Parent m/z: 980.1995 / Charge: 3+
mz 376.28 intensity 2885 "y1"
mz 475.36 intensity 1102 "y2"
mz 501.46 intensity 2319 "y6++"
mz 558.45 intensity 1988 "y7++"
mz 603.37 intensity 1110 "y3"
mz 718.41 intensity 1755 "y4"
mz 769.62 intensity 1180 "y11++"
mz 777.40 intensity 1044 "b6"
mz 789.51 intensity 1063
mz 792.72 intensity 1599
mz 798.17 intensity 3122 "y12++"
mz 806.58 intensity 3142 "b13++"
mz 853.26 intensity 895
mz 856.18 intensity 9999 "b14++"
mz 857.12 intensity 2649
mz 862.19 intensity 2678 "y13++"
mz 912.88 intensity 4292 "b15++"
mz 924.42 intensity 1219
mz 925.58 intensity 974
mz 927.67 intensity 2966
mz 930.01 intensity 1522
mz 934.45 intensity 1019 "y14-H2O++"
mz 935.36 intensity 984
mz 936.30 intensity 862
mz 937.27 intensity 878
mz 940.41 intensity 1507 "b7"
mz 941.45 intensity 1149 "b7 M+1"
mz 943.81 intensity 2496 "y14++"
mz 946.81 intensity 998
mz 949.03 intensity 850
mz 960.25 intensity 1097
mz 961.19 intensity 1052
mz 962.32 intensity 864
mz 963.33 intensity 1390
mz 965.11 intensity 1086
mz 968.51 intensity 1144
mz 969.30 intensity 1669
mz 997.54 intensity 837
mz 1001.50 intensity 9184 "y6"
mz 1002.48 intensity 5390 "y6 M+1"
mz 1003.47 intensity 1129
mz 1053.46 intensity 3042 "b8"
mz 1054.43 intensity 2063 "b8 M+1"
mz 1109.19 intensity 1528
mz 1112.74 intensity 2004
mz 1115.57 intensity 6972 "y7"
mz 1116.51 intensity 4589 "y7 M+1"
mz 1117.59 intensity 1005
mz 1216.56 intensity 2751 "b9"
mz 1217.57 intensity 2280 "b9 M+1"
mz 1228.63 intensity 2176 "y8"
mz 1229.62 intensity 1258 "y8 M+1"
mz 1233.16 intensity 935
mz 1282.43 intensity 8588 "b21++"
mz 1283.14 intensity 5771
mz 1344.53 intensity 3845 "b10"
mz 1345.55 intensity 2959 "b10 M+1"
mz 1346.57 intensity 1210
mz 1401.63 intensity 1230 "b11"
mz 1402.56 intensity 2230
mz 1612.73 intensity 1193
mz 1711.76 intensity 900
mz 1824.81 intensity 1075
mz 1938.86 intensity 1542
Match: FPQYLQYLYQGPIVLNPWDQVK[TMT6plex]
Confidence: 0.99
Not ruled out: n/a
Precursor error: +4.6 ppm | Intensity explained: 68% | Bonds covered: 14 of 21 | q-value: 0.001 | Neutral mass: 2937.577 Da

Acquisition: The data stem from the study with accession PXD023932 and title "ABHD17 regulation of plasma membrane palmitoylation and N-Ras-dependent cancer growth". The sample originates from Homo sapiens. Sample details: strain: OCI-AML3; material: cells. The peptides come from proteins digested with trypsin. Fragment ions were generated by CID. The fragment scans are low resolution (about ±0.5 m/z).